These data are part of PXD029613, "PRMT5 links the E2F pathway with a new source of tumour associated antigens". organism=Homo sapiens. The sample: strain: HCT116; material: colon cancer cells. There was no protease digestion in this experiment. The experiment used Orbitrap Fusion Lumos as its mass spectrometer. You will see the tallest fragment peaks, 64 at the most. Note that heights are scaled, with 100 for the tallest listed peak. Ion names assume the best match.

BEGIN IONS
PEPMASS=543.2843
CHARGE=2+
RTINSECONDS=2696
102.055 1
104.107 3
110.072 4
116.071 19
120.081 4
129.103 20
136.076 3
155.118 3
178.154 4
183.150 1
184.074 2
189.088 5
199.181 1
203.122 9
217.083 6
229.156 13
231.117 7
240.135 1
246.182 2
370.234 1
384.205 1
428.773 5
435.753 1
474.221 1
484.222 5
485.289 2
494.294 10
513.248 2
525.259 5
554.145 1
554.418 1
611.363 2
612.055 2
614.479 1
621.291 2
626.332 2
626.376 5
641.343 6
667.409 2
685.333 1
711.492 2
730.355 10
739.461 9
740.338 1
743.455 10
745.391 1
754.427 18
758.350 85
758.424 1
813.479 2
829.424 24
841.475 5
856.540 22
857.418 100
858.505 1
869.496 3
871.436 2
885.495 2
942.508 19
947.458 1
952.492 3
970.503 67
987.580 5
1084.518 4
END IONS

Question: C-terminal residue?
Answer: Proline (P).

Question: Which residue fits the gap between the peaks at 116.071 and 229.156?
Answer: Subtraction gives 113.085, which matches the residue mass of leucine or isoleucine (L/I) (113.084).

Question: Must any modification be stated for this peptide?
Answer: No modification to report.

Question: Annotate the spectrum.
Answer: 116.071 is y1 +P; 229.156 is y2 +L; 869.496 is y7; 217.083 is b2 +SE; 474.221 is b4 +KE; 621.291 is b5 +F; 758.350 is b6 +H; 857.418 is b7 +V; 970.503 is b8 +L; 740.338 is b6-H2O; 952.492 is b8-H2O; 189.088 is a2; 730.355 is a6; 829.424 is a7; 942.508 is a8; 384.205 is internal FHV; 513.248 is internal EFHV; 102.055 is imm(E); 110.072 is imm(H); 120.081 is imm(F)

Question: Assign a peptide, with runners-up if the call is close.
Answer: SEKEFHVLP
Est. probability: 0.99
Apparently also in the isolation window: VMLGGRNIKV/2 at m/z 543.83, with 231.117 is b2; 246.182 is y2; 743.455 is y7; 841.475 is b8; 856.540 is y8; 987.580 is y9